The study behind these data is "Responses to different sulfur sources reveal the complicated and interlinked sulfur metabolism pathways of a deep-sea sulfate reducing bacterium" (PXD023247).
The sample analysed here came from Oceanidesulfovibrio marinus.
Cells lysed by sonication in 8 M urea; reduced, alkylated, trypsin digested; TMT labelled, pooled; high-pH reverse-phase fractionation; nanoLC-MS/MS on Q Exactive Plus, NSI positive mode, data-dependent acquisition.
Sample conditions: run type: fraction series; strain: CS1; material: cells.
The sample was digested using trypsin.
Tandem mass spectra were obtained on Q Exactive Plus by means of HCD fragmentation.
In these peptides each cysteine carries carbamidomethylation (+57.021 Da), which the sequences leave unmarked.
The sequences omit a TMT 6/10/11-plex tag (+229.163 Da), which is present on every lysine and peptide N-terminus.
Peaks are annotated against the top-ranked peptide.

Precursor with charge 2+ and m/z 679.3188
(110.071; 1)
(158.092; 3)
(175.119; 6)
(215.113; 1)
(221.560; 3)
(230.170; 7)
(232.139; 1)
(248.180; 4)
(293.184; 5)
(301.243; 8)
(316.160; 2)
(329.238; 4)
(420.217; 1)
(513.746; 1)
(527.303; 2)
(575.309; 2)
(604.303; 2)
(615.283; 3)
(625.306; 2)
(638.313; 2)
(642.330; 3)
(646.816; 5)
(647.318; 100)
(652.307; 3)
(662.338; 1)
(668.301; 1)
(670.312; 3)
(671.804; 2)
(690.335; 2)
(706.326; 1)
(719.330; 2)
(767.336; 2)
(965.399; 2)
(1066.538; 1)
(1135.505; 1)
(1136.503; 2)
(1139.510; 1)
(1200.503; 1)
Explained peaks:
175.12	y1
232.14	y2
420.22	y4
652.31	y6
767.34	y7
329.24	b1
706.33	b4
158.09	y1-NH3
215.11	y2-NH3
316.16	y3-NH3
965.40	y9-CH4SO
527.30	b3-CH4SO
642.33	b4-CH4SO
301.24	a1
647.32	parent-CH4SO++
670.31	parent-H2O++
230.17	intact tag
Proposed peptide: VM[+15.9949]DDMTSTGR, 0.75 or VMDDM[+15.9949]TSTGR, 0.20
Same sequence; the site is what is uncertain.
From protein: Universal stress protein (DQK91_15410, A0A6P1ZFV4) | Neutral mass: 1356.623 Da